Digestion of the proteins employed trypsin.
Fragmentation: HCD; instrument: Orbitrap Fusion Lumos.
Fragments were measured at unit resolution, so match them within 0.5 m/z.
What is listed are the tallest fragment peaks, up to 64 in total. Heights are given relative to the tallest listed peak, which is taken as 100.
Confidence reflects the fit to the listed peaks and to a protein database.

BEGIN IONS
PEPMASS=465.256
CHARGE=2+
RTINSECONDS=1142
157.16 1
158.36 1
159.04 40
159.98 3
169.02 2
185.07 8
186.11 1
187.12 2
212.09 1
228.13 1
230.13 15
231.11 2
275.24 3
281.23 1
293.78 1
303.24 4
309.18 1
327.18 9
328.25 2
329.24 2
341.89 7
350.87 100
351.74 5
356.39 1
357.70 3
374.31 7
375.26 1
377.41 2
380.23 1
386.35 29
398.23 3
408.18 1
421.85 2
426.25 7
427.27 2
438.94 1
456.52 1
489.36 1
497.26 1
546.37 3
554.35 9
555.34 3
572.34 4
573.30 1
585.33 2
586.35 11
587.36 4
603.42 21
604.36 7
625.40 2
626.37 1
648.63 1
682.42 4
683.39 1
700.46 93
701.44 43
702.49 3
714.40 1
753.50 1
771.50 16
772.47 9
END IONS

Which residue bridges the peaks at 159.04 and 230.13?
With a residue mass of 71.04, alanine (A) matches the gap of 71.09.

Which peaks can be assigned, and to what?
159.04 is b2+, 230.13 is b3+, 275.24 is y2+, 327.18 is b4+, 350.87 is y7++, 374.31 is y3+, 375.26 is y3+ 13C, 386.35 is y8++, 546.37 is y5+, 586.35 is y6-NH3+, 587.36 is y6-NH3+ 13C, 603.42 is y6+, 604.36 is y6+ 13C, 682.42 is y7-H2O+, 700.46 is y7+, 701.44 is y7+ 13C, 771.50 is y8+, 772.47 is y8+ 13C

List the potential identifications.
SAAPGGDVKK
Probability: 99%
Runners-up: nothing close